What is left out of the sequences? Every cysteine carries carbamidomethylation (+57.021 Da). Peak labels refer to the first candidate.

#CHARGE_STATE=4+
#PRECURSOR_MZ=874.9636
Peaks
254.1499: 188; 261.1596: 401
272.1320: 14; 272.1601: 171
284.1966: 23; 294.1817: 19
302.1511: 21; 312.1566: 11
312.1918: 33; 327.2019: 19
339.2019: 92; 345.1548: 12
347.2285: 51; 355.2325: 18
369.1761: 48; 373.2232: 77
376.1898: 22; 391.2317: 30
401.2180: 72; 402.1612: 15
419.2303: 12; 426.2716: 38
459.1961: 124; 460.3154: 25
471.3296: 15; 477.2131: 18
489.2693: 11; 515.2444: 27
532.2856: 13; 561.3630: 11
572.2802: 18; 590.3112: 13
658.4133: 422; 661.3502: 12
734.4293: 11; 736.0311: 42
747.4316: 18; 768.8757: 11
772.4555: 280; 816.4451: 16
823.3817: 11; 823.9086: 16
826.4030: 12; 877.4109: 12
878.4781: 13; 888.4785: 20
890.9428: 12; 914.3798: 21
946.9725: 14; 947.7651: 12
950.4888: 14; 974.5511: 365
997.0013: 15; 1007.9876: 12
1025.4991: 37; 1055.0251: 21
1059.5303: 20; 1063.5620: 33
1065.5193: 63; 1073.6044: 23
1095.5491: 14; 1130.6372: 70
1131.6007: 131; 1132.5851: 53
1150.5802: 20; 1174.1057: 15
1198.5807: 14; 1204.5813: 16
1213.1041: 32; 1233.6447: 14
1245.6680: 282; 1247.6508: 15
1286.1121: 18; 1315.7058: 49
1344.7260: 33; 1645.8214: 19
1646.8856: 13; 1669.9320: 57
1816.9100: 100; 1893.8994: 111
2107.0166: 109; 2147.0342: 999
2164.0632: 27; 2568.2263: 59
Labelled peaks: 347.2285 y3; 460.3154 y4; 561.3630 y5; 658.4133 y6; 772.4555 y7; 974.5511 y9; 1073.6044 y10; 1130.6372 y11; 1245.6680 y12; 1344.7260 y13; 1247.6508 y23 2+; 261.1596 b2; 489.2693 b4; 590.3112 b5; 661.3502 b6; 888.4785 b8; 294.1817 internal PTL-H2O; 302.1511 internal MGL; 312.1918 internal PTL; 401.2180 internal MGLV; 402.1612 internal DTAN
Best match: IFLDTANLDSIKKYNDMGLVDGVTTNPTLLSK (0.99)
Mods: none
Precursor mass error: +2.3 ppm
Measured neutral mass: 3495.825 Da

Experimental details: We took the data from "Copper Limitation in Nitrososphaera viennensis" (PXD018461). The sample is from Nitrososphaera viennensis EN76. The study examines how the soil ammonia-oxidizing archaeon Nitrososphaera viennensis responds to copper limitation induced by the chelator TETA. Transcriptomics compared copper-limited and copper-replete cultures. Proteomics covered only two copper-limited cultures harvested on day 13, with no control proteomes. Recorded for this sample: strain: EN76; material: cells; treatment: copper limitation (TETA chelator); time: 13 days; extract: TRIzol protein extract. The proteins were cleaved with trypsin. Data acquired on Q Exactive Plus. Peaks come from MaxQuant's processed lists, in which most multiply charged fragments are given as 1+.